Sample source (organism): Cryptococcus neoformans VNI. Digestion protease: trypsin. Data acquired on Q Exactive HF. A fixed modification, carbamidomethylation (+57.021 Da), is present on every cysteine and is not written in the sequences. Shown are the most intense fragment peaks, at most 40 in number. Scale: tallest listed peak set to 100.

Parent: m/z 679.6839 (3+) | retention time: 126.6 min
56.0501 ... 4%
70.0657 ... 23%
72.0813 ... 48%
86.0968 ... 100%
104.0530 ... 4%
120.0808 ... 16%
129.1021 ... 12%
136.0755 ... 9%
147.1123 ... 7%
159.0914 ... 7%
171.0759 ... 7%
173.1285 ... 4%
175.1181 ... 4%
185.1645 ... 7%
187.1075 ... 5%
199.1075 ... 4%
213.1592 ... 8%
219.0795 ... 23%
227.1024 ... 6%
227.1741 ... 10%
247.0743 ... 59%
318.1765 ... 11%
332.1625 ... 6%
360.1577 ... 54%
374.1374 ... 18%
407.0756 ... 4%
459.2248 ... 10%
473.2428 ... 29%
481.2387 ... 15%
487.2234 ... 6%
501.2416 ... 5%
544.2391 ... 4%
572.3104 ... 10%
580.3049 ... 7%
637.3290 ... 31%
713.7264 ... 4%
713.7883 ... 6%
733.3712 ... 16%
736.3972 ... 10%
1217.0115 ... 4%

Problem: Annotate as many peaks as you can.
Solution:
70.0657	P immonium
72.0813	V immonium
86.0968	L/I immonium
104.0530	M immonium
129.1021	y1-H2O
136.0755	Y immonium
147.1123	y1
185.1645	internal IV-CO
187.1075	y2-NH3
199.1075	internal PE-CO
213.1592	internal IV
219.0795	a2
227.1024	internal PE
227.1741	internal II
247.0743	b2
318.1765	y3
332.1625	a3
360.1577	b3
374.1374	internal PEM[+15.9949]
473.2428	b4
481.2387	y4
487.2234	internal PEM[+15.9949]I
544.2391	internal PEM[+15.9949]IG
572.3104	b5
580.3049	y5
637.3290	y6
733.3712	y14²⁺
736.3972	y7

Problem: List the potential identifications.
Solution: DMIIVPEM[+15.9949]IGSVVGVYNGK - 0.99

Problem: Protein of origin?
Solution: Small subunit ribosomal protein S15 (CNAG_06633, J9VNW6), residues 89 to 107.

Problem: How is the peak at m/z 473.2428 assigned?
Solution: m/z 473.2428 = b4; the first 4 residues (DMII), charge 1+.

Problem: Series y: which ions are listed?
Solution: y1, y3, y4, y5, y6, y7 and y14.

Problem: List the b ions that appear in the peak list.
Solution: b2, b3, b4 and b5.